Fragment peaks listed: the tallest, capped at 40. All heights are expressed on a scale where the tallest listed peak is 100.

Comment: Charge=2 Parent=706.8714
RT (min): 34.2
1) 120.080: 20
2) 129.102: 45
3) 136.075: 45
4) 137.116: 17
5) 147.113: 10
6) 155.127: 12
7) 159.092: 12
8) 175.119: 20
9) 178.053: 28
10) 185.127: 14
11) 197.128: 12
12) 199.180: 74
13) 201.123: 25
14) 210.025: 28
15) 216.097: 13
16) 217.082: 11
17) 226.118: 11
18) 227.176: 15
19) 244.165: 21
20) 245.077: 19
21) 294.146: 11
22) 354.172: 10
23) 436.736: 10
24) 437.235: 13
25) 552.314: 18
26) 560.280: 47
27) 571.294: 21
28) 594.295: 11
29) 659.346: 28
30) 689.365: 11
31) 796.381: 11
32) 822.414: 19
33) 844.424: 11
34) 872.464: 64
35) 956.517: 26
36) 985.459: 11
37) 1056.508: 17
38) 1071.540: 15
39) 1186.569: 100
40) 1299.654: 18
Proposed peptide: IIDDSDSNLSVVK(+8)
Probability correct: 0.90
Could also be: n/a
Mods: a heavy SILAC label on K13; Formula: C53[13C]6H101N13[15N]2O24; Calculated mass: 1411.7286 Da; Share of listed intensity explained: 30%; Bonds covered: 5 of 12; Measured neutral mass: 1411.728 Da; Order taken from the database: S5-V12
Peak labels:
- y1, 155.127
- y9, 956.517
- y10, 1071.540
- y11, 1186.569
- y12, 1299.654
- b2, 227.176
- y1-H2O, 137.116
- a2, 199.180

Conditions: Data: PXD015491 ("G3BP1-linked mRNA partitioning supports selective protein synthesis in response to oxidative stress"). Sample source (organism): Homo sapiens. Experimental condition: strain: PC-3; material: cells; extract: streptavidin pull-down of APEX-biotinylated proteins; silac mix: light empty-vector APEX control and heavy APEX-G3BP1. Digest: trypsin. Fragment spectra were generated by HCD and measured on Orbitrap Fusion Lumos.